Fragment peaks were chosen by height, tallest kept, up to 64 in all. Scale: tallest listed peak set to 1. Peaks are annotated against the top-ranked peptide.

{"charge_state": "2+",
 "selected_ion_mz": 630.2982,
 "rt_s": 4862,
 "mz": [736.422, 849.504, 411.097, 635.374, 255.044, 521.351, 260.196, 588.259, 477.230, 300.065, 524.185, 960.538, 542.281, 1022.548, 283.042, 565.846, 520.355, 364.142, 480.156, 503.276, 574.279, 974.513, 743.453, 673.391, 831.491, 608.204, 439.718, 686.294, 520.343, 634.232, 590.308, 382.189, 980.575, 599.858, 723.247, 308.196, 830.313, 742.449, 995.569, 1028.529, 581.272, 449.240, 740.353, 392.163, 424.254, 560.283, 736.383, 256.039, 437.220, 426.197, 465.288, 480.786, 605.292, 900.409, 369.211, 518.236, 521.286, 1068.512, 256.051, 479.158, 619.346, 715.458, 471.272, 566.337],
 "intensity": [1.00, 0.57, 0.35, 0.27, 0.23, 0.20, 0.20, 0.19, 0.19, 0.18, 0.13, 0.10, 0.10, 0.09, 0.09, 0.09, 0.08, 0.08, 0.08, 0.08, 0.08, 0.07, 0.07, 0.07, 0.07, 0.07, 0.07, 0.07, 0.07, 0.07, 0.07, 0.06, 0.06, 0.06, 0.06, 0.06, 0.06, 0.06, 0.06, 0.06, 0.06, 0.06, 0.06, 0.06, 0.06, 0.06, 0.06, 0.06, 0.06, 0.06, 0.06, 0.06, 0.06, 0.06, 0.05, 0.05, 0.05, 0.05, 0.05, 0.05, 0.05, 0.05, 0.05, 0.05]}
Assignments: 260.20 is y_2 | 520.36 is y_4 | 635.37 is y_5 | 736.42 is y_6 | 849.50 is y_7 | 283.04 is b_2 | 411.10 is b_3 | 524.19 is b_4 | 831.49 is y_7-H2O | 960.54 is y_8-NH3 | 608.20 is b_5-NH3 | 255.04 is a_2 | 477.23 is LTDF internal
First choice: C[Trioxidation]MQLTDFILK
Certainty: 0.90
Mods: trioxidation on C1
Elemental formula: C54H90N12O18S2
Calculated monoisotopic mass: 1258.5937 Da
Matched intensity: 48%
Cleavages seen: 6 of 9
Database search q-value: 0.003
From protein: Large ribosomal subunit protein eL14 (RPL14, P50914)
Position in protein: 54-63
Organism: Homo sapiens
Measured neutral mass: 1258.582 Da
Order not shown by the fragments: C1-M2, F7-I8, L9-K10

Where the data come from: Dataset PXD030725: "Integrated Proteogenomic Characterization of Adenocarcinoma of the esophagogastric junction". Sample source (organism): Homo sapiens. Sample details: material: esophagogastric junction tissue. The proteins had been digested by trypsin. What were the spectra measured on? autoflex.